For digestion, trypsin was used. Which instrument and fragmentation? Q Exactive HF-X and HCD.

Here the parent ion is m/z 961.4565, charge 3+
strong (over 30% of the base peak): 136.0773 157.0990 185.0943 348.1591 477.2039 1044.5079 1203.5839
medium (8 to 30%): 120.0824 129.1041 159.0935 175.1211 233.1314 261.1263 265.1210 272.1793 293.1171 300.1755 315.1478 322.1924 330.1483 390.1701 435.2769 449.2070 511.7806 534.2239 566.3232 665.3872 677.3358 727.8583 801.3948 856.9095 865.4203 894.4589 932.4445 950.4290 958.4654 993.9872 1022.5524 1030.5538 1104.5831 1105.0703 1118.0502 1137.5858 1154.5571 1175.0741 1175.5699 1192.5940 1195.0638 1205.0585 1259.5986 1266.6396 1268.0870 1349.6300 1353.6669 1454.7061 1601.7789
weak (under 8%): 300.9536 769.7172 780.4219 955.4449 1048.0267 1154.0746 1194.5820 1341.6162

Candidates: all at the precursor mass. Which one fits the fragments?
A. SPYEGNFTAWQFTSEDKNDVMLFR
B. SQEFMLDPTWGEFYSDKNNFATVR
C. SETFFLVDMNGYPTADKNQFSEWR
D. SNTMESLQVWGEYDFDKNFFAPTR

A, sequence SPYEGNFTAWQFTSEDKNDVMLFR.

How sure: 99%
Annotated peaks:
| m/z | ion |
|---|---|
| 175.1211 | y(1) |
| 322.1924 | y(2) |
| 435.2769 | y(3) |
| 566.3232 | y(4) |
| 665.3872 | y(5) |
| 780.4219 | y(6) |
| 894.4589 | y(7) |
| 1022.5524 | y(8) |
| 511.7806 | y(8)^2+ |
| 1137.5858 | y(9) |
| 1266.6396 | y(10) |
| 1353.6669 | y(11) |
| 677.3358 | y(11)^2+ |
| 1454.7061 | y(12) |
| 727.8583 | y(12)^2+ |
| 1601.7789 | y(13) |
| 801.3948 | y(13)^2+ |
| 865.4203 | y(14)^2+ |
| 958.4654 | y(15)^2+ |
| 993.9872 | y(16)^2+ |
| 1044.5079 | y(17)^2+ |
| 1118.0502 | y(18)^2+ |
| 1175.0741 | y(19)^2+ |
| 1203.5839 | y(20)^2+ |
| 1268.0870 | y(21)^2+ |
| 1349.6300 | y(22)^2+ |
| 932.4445 | y(23)^3+ |
| 185.0943 | b(2) |
| 348.1591 | b(3) |
| 477.2039 | b(4) |
| 534.2239 | b(5) |
| 856.9095 | y(14)-17^2+ |
| 1194.5820 | y(20)-18^2+ |
| 1195.0638 | y(20)-17^2+ |
| 1259.5986 | y(21)-17^2+ |
| 330.1483 | b(3)-18 |
| 157.0990 | a(2) |
| 449.2070 | a(4) |
| 955.4449 | precursor-18^3+ |
| 233.1314 | int. PY-28 |
| 261.1263 | int. PY |
| 265.1210 | int. YE-28 |
| 293.1171 | int. YE |
| 315.1478 | int. WQ |
| 390.1701 | int. PYE |
| 120.0824 | imm F |
| 136.0773 | imm Y |
| 159.0935 | imm W |
| 1175.5699 | y(19)^2+ M+1 |